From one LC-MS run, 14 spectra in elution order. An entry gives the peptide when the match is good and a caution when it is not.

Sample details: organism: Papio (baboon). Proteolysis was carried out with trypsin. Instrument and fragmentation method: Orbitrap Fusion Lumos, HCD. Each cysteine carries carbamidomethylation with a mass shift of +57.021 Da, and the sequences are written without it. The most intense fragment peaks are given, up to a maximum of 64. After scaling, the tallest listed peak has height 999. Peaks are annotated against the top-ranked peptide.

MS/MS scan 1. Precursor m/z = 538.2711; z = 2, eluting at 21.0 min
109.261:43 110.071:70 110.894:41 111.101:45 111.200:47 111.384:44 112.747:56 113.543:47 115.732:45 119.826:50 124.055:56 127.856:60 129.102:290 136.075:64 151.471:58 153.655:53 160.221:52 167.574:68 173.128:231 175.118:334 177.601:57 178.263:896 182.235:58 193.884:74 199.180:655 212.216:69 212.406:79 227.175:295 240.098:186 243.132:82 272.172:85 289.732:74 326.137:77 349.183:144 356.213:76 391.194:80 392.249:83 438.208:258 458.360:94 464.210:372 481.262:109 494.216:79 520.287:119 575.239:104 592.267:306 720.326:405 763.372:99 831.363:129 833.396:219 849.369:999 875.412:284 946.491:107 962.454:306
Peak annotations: -
Best hit: unassigned

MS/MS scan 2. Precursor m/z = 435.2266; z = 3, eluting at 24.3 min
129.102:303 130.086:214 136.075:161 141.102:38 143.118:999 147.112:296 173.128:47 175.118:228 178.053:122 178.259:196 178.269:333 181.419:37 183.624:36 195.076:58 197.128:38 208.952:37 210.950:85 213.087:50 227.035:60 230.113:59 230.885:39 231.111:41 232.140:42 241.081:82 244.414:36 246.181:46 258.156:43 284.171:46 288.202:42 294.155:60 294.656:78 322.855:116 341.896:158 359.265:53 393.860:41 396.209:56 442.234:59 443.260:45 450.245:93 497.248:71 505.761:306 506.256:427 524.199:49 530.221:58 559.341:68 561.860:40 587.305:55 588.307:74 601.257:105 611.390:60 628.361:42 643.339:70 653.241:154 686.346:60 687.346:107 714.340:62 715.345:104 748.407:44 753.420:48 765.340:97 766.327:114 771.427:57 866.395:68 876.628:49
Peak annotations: -
Best hit: not identified

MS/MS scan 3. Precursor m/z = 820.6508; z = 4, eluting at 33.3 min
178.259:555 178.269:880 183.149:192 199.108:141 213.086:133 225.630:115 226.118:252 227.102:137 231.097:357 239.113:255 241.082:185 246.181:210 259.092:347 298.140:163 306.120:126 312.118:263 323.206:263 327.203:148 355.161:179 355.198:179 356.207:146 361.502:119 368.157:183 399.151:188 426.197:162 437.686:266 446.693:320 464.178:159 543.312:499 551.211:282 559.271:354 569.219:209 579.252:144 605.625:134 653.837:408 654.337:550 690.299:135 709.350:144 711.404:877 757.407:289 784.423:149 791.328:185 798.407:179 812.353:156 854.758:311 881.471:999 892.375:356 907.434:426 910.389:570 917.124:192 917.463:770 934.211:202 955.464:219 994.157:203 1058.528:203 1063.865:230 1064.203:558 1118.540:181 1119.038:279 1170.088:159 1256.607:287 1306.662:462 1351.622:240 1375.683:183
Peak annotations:
- 559.271: y5
- 784.423: y7 +PK
- 881.471: y8 +P
- 1306.662: y12
- 653.837: y12(2+)
- 955.464: y19(2+)
- 1118.540: y22(2+) +PTQ
- 854.758: y25(3+) +PTK
- 259.092: b2 +EE
- 709.350: y13-18(2+)
- 241.082: b2-18
- 312.118: b3-18
- 399.151: b4-18
- 231.097: a2
- 298.140: int(EAP)
- 323.206: int(PPK)
- 327.203: int(PTK)
- 355.161: int(EPQ)
- 426.197: int(PQEA)
- 654.337: y12(2+)+i
- 1119.038: y22(2+)+i
Best hit: EEASTSLPTKPTQGASSATEPQEAPPKPAEDK
Estimated probability: 90%

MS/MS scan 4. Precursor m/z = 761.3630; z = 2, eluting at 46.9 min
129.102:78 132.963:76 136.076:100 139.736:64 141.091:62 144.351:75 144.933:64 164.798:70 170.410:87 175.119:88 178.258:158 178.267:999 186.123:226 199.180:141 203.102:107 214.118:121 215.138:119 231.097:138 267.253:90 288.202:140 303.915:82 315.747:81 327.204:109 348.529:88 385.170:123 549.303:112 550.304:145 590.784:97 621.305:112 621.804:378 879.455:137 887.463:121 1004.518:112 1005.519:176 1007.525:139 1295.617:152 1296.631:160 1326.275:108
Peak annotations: -
Best hit: unknown

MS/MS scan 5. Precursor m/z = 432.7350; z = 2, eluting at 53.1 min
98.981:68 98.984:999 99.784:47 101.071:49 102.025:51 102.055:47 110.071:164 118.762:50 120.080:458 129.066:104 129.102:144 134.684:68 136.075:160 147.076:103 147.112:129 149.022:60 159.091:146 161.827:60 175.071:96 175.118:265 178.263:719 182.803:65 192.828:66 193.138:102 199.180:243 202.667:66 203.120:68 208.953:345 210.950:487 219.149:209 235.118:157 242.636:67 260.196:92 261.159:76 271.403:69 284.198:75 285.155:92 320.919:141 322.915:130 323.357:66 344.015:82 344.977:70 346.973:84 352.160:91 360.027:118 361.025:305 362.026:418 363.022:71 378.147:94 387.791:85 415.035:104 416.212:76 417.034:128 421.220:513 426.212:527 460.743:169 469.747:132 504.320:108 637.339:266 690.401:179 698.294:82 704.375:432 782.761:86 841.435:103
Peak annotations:
- 147.112: y1 +K
- 260.196: y2 +L
- 504.320: y4 +LM
- 690.401: y5 +W
- 175.071: b2 +SS
- 129.102: y1-18
- 147.076: a2
- 159.091: Imm-W
Best hit: SSWLMLK
Estimated probability: 40%
Lower-ranked matches: other, 60%

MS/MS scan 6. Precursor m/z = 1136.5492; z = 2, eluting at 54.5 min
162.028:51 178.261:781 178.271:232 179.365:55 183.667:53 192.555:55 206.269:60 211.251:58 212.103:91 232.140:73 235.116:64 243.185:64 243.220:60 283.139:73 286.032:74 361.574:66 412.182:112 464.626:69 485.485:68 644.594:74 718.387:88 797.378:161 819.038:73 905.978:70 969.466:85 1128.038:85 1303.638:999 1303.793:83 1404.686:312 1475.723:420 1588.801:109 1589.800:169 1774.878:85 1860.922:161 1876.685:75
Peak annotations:
- 232.140: y2 +GR
- 718.387: y8
- 1303.638: y14
- 1404.686: y15 +T
- 1475.723: y16 +A
- 1588.801: y17 +L
- 1860.922: y20 +SGQ
- 212.103: b2 +NP
- 283.139: b3 +A
- 412.182: b4 +E
- 797.378: b8
- 969.466: b10 +AT
- 1128.038: p-17(2+)
- 1589.800: y17+i
Best hit: NPAESGQLATPSSGAWGSAASLGR
Estimated probability: 90%

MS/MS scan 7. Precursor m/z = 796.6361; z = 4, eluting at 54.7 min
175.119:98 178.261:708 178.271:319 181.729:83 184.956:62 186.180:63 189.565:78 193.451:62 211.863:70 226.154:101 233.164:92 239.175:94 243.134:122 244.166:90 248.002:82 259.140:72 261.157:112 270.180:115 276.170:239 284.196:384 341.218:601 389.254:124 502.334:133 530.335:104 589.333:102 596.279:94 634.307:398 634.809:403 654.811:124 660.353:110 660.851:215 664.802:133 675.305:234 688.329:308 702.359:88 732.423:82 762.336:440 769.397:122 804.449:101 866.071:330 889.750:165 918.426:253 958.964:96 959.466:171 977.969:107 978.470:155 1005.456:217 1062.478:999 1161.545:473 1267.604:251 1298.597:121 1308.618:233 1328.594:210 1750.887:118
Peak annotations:
- 244.166: y2 +PK
- 341.218: y3 +P
- 769.397: y6 +YQH
- 1267.604: y11
- 634.307: y11(2+)
- 977.969: y17(2+)
- 276.170: b2 +FK
- 389.254: b3 +L
- 589.333: b5 +EA
- 958.964: b17(2+)
- 226.154: y2-18
- 259.140: b2-17
- 688.329: int(PKAEFD)
- 634.809: y11(2+)+i
- 959.466: b17(2+)+i
- 978.470: y17(2+)+i
Best hit: FKLEAPDADELPKAEFDPGQDTYQHPPK
Estimated probability: 90%

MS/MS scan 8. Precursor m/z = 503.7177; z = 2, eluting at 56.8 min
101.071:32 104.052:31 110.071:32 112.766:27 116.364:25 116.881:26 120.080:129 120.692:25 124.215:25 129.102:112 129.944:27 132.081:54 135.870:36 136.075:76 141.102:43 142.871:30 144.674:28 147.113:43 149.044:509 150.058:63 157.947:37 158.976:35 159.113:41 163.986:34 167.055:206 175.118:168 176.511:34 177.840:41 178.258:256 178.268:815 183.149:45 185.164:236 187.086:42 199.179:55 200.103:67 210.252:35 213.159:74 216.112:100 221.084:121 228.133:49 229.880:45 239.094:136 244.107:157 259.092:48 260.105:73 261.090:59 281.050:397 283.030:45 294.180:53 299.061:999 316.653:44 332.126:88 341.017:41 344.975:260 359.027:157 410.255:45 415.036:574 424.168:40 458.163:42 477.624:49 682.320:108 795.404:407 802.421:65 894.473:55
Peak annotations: -
Best hit: unknown

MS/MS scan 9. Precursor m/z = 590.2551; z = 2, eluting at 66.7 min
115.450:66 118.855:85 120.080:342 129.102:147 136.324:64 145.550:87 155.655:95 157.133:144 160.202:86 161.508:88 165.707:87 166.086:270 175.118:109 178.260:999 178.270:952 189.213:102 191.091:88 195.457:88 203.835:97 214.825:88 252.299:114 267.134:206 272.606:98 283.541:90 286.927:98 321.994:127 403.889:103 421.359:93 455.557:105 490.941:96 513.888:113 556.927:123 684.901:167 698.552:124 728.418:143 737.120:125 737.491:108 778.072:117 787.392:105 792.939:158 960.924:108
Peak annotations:
- 175.118: y1 +R
Best hit: KNCSEEEQR
Estimated probability: 60%
Lower-ranked matches: other, 40%

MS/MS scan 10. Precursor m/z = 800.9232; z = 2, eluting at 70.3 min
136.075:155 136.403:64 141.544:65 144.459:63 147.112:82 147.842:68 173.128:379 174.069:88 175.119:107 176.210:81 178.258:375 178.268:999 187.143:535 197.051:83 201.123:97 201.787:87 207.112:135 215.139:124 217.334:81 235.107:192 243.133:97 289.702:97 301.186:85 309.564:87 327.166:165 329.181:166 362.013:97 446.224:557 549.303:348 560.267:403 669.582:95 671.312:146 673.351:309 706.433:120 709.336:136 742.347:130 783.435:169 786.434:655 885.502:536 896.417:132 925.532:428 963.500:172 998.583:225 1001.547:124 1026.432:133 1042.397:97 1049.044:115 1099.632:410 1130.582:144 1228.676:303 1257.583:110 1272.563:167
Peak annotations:
- 147.112: y1 +K
- 446.224: y4 +PSD
- 560.267: y5 +N
- 673.351: y6 +L
- 786.434: y7 +L
- 885.502: y8 +V
- 998.583: y9 +L
- 1099.632: y10 +T
- 1228.676: y11 +E
Best hit: GDSLETLVLLNPSDK
Estimated probability: 99%

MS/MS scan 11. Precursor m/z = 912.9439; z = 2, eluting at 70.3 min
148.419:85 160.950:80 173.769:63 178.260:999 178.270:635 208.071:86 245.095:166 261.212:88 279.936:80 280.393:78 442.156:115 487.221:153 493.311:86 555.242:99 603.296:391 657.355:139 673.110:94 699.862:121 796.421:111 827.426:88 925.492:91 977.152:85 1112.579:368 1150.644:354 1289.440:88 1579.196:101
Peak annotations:
- 1112.579: y10
- 442.156: b4
- 555.242: b5 +I
Best hit: (-17.03)-QSENISAPPVLSEDIDK
Estimated probability: 60%
Lower-ranked matches: other, 40%

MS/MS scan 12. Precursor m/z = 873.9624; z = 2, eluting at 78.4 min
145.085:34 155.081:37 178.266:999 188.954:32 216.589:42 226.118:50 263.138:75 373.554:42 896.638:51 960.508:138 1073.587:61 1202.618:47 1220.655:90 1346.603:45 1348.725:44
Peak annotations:
- 960.508: y9
- 1073.587: y10 +L
- 1220.655: y11 +F
- 1348.725: y12 +Q
Best hit: LGMPQFLSGEAQSLLR
Estimated probability: 90%

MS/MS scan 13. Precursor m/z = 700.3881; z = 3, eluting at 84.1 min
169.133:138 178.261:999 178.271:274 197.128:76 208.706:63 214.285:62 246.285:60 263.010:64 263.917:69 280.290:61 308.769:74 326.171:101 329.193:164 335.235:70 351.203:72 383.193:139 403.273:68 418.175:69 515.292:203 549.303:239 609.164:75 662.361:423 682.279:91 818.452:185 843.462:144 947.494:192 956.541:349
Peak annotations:
- 329.193: y3 +PGR
- 515.292: y5 +SV
- 662.361: y6 +F
- 818.452: y8 +GV
- 947.494: y9 +E
- 843.462: b7
- 956.541: b8 +L
- 326.171: int(PVE)
- 383.193: int(PVEG)
Best hit: DLEKPFLLPVEGVFSVPGR
Estimated probability: 90%

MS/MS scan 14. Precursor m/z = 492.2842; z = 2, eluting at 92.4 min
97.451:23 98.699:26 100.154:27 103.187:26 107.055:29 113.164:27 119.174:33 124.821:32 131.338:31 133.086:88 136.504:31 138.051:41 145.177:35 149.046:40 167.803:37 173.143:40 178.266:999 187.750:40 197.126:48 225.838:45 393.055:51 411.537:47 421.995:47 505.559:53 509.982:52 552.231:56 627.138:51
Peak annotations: -
Best hit: unassigned